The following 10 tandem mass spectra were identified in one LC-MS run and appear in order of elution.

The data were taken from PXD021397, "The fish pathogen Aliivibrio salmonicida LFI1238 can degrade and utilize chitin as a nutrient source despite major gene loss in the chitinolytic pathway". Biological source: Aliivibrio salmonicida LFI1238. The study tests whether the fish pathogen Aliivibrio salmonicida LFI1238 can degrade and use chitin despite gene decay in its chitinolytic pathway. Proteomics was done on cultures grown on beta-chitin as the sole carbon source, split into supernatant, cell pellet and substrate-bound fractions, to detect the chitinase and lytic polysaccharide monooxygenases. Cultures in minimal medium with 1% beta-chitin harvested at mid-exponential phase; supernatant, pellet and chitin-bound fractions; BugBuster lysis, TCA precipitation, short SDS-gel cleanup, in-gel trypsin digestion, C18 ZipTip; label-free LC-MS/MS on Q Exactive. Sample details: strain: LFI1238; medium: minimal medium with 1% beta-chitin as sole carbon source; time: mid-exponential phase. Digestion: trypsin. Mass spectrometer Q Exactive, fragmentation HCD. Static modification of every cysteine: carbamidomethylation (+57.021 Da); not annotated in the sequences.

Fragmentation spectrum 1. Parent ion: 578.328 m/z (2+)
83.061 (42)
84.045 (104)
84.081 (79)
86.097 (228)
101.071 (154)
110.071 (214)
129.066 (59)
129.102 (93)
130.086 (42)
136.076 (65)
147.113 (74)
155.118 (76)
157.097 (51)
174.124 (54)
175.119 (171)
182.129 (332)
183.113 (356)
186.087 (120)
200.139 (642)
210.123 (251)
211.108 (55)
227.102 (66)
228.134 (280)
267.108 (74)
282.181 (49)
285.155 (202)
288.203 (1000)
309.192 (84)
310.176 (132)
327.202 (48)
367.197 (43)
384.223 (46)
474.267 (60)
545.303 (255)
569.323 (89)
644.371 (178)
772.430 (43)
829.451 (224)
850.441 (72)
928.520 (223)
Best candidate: QVVGQVAADIR
Estimated confidence: almost certain, 99%
Close rivals: none in contention
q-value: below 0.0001
Protein: Large ribosomal subunit protein uL6 (rplF, B6EPU0)
Peaks accounted for: 84.045: imm Q-NH3, 86.097: imm L/I, 101.071: a1, 129.102: int. VG-CO, 157.097: int. VG, 175.119: y1, 186.087: int. GQ, 200.139: a2, 210.123: b2-H2O, 211.108: b2-NH3, 228.134: b2, 285.155: int. VGQ, 288.203: y2, 309.192: b3-H2O, 310.176: b3-NH3, 327.202: b3, 367.197: b4-NH3, 384.223: b4, 474.267: y4, 545.303: y5, 569.323: precursor-H2O 2+, 644.371: y6, 772.430: y7, 829.451: y8, 850.441: b9-H2O, 928.520: y9

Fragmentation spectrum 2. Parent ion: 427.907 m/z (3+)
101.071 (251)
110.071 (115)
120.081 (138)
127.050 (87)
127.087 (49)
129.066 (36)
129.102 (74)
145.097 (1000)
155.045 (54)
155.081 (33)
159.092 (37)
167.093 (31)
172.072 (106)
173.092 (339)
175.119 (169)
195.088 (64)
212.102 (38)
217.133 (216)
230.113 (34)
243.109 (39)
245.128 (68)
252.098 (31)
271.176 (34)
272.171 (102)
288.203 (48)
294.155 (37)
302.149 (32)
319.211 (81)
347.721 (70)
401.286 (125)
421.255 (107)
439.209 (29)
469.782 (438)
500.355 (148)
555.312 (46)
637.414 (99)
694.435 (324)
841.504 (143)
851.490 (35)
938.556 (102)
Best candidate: TAGNPFGHVILR
Estimated confidence: almost certain, 99%
Close rivals: none in contention
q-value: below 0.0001
Protein: Phospho-2-dehydro-3-deoxyheptonate aldolase (aroH, B6EN02)
Peaks accounted for: 101.071: int. AG-CO, 110.071: imm H, 120.081: imm F, 129.066: int. AG, 145.097: a2, 155.081: b2-H2O, 167.093: int. GH-CO, 172.072: int. GN, 173.092: b2, 175.119: y1, 195.088: int. GH, 212.102: b3-H2O, 217.133: int. PF-CO, 230.113: b3, 243.109: int. AGN, 245.128: int. PF, 271.176: y2-NH3, 288.203: y2, 294.155: int. GHV, 302.149: int. PFG, 319.211: y5 2+, 347.721: y6 2+, 401.286: y3, 421.255: y7 2+, 439.209: int. PFGH, 469.782: y8 2+, 500.355: y4, 555.312: y10 2+, 637.414: y5, 694.435: y6, 841.504: y7, 938.556: y8

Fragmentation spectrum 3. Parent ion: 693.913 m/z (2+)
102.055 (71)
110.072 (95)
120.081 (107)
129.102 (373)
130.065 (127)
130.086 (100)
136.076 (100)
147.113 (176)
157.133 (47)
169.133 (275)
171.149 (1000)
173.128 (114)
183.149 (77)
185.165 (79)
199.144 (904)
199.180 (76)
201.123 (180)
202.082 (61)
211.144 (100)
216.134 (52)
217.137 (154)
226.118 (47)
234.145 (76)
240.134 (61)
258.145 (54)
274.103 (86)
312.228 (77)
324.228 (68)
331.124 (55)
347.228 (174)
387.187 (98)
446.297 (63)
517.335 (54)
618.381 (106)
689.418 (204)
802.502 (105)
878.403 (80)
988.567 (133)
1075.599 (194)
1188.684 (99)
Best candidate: VVLSGEIATAVTVK
Estimated confidence: almost certain, 99%
Close rivals: none in contention
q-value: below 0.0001
Protein: Large ribosomal subunit protein uL15 (rplO, B6EPU4)
Peaks accounted for: 102.055: imm E, 129.102: y1-H2O, 130.086: y1-NH3, 147.113: y1, 171.149: a2, 173.128: int. LS-CO, 199.144: b2, 201.123: int. LS, 240.134: int. LSG-H2O, 258.145: int. LSG, 274.103: int. SGE, 312.228: b3, 347.228: y3, 387.187: int. LSGE, 446.297: y4, 517.335: y5, 618.381: y6, 689.418: y7, 802.502: y8, 988.567: y10, 1075.599: y11, 1188.684: y12

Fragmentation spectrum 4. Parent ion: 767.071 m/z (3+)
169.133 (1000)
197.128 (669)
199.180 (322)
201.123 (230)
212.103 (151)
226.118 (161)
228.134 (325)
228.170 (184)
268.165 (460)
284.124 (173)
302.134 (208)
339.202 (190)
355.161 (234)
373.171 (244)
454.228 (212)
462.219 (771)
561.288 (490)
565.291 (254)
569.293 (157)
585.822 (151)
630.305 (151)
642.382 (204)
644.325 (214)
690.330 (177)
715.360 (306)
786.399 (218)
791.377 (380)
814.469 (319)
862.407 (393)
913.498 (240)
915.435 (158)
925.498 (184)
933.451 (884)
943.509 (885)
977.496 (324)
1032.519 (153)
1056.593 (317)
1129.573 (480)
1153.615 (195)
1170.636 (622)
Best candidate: LSIKEATAELNPVAATEVKDAE
Estimated confidence: almost certain, 99%
Close rivals: none in contention
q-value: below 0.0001
Protein: Polyribonucleotide nucleotidyltransferase (pnp, B6ENE6)
Peaks accounted for: 169.133: int. PV-CO, 197.128: int. PV, 201.123: b2, 212.103: int. NP, 228.134: int. LN, 228.170: int. VK, 268.165: int. PVA, 284.124: int. EAT-H2O, 302.134: int. EAT, 339.202: int. PVAA, 373.171: int. EATA, 454.228: int. ELNP, 462.219: y4, 561.288: y5, 565.291: y11 2+, 569.293: int. PVAATE, 585.822: b11 2+, 642.382: b6, 690.330: y6, 791.377: y7, 814.469: b8, 862.407: y8, 915.435: y9-H2O, 925.498: b9-H2O, 933.451: y9, 943.509: b9, 1032.519: y10, 1056.593: b10, 1129.573: y11, 1153.615: b11-NH3, 1170.636: b11

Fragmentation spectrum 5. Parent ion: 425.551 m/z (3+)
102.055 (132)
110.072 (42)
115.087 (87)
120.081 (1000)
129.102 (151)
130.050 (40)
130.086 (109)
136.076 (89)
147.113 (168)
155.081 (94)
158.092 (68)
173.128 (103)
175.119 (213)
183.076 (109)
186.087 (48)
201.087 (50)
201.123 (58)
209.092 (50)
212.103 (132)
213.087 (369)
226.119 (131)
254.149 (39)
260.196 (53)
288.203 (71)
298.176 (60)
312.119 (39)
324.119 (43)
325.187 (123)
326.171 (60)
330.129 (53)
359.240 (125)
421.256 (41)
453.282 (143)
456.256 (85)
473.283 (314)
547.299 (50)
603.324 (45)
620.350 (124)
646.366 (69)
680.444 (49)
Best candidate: EAEPDIFNAIR
Estimated confidence: almost certain, 99%
Close rivals: none in contention
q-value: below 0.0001
Protein: Phosphoenolpyruvate carboxykinase (ATP) (pckA, B6EGP7)
Peaks accounted for: 102.055: a1, 120.081: imm F, 158.092: y1-NH3, 175.119: y1, 183.076: b2-H2O, 186.087: int. NA, 201.087: b2, 213.087: int. PD, 288.203: y2, 312.119: b3-H2O, 326.171: int. PDI, 330.129: b3, 359.240: y3, 456.256: y4-NH3, 473.283: y4, 603.324: y5-NH3, 620.350: y5

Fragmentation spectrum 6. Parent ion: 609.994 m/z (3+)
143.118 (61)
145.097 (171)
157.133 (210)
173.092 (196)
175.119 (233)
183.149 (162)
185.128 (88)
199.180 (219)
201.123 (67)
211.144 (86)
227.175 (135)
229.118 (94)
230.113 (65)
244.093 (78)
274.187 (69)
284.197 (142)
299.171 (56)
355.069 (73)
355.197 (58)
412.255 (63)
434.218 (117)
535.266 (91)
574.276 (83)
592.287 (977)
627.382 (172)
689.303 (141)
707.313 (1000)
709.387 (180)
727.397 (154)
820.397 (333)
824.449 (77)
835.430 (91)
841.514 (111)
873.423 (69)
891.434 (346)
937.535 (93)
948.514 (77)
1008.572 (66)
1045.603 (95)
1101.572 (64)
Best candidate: ILGLQDSPIAIDGTCVR
Estimated confidence: almost certain, 99%
Close rivals: none in contention
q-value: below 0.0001
Protein: Aspartate-semialdehyde dehydrogenase (asd, B6EIH6)
Peaks accounted for: 157.133: int. IA-CO, 175.119: y1, 183.149: int. PI-CO, 185.128: int. IA, 199.180: a2, 201.123: int. ID-CO, 211.144: int. PI, 227.175: b2, 229.118: int. ID, 244.093: int. QD, 274.187: y2, 284.197: b3, 299.171: int. GLQ, 412.255: int. LGLQ, 434.218: y3, 535.266: y4, 574.276: y5-H2O, 592.287: y5, 689.303: y6-H2O, 707.313: y6, 709.387: b7-H2O, 727.397: b7, 820.397: y7, 824.449: b8, 873.423: y8-H2O, 891.434: y8, 937.535: b9, 1008.572: b10, 1101.572: y10

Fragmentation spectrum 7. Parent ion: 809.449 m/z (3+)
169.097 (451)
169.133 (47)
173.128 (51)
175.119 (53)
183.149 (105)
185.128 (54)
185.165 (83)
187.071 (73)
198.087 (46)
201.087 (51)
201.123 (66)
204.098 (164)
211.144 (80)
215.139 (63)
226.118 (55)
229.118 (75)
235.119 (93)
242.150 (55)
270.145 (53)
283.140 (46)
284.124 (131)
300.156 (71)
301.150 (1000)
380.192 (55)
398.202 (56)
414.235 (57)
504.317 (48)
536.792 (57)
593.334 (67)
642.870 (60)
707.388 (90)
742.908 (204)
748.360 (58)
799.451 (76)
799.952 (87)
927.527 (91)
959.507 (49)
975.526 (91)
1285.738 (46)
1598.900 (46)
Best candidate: KVPHTISPDPIVEAIQSLSLPAN
Estimated confidence: highly likely, 90%
Close rivals: none in contention
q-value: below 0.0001
Protein: Membrane protein (VSAL_II0796, B6ES65)
Peaks accounted for: 169.097: int. PA, 173.128: int. IS-CO, 185.128: int. AI, 187.071: y2-NH3, 201.087: int. EA, 201.123: int. IS, 204.098: y2, 211.144: b2-NH3, 215.139: int. TI, 229.118: int. VE, 235.119: int. PH, 242.150: int. IQ, 283.140: y3-H2O, 284.124: y3-NH3, 300.156: int. VEA, 301.150: y3, 414.235: y4, 536.792: b10 2+, 593.334: b11 2+, 642.870: b12 2+, 707.388: b13 2+, 742.908: b14 2+, 799.451: b15 2+, 799.952: b15 2+ M+1, 975.526: b9

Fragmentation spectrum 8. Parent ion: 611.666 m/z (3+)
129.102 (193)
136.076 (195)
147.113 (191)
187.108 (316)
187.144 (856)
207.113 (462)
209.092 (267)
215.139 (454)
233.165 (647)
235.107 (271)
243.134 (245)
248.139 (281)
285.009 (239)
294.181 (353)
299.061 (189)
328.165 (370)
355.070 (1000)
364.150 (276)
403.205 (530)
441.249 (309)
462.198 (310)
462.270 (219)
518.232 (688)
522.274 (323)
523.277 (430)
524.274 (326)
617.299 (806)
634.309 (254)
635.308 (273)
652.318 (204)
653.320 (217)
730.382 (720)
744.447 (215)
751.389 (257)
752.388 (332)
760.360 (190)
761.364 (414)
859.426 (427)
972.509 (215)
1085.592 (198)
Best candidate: TLFTDAVLLELVDNNR
Estimated confidence: almost certain, 99%
Close rivals: none in contention
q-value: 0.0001
Protein: Iron transporterer, plasmic binding protein (VSAL_II1074, B6EPW5)
Peaks accounted for: 187.144: a2, 215.139: b2, 364.150: int. FTD, 403.205: y3, 518.232: y4, 617.299: y5, 730.382: y6, 859.426: y7, 972.509: y8, 1085.592: y9

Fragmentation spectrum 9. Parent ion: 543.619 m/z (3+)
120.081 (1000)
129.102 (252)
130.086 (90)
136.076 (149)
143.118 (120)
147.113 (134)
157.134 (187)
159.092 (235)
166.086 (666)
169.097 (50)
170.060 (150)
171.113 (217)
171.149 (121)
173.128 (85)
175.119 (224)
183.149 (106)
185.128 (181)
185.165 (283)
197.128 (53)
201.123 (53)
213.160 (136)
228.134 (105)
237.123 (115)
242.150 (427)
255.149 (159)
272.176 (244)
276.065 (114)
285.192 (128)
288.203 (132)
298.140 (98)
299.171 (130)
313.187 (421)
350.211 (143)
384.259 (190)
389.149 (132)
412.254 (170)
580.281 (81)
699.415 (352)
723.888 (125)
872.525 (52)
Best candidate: WIDCLLEPGKEIR
Estimated confidence: highly likely, 90%
Close rivals: none in contention
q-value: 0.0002
Protein: Trimethylamine-N-oxide reductase (torA, B6ES41)
Peaks accounted for: 159.092: imm W, 175.119: y1, 272.176: a2, 288.203: y2, 350.211: y6 2+, 699.415: y6

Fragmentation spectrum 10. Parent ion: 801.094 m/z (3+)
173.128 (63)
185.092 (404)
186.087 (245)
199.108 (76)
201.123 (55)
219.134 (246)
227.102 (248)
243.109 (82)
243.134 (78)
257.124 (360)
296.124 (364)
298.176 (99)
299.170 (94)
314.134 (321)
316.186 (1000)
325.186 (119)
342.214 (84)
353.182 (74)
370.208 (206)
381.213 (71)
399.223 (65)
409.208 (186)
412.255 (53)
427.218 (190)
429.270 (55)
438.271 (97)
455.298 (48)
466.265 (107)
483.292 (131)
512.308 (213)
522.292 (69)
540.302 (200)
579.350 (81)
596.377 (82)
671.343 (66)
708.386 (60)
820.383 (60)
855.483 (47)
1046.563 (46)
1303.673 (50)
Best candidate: ANALLLEATYNQLMPESLLPSI
Estimated confidence: highly likely, 90%
Close rivals: none in contention
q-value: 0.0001
Protein: Histidine ammonia-lyase (hutH, B6ERX8)
Peaks accounted for: 185.092: int. PS, 186.087: b2, 199.108: int. PE-CO, 201.123: y2-H2O, 219.134: y2, 227.102: int. PE, 243.109: int. NQ, 243.134: int. LE, 257.124: b3, 296.124: int. PES-H2O, 298.176: y3-H2O, 299.170: int. NAL, 314.134: int. PES, 316.186: y3, 342.214: a4, 353.182: b4-NH3, 370.208: b4, 412.255: int. NALL, 427.218: int. PESL, 429.270: y4, 455.298: a5, 466.265: b5-NH3, 483.292: b5, 540.302: int. PESLL, 579.350: b6-NH3, 596.377: b6, 708.386: b7-NH3, 855.483: y8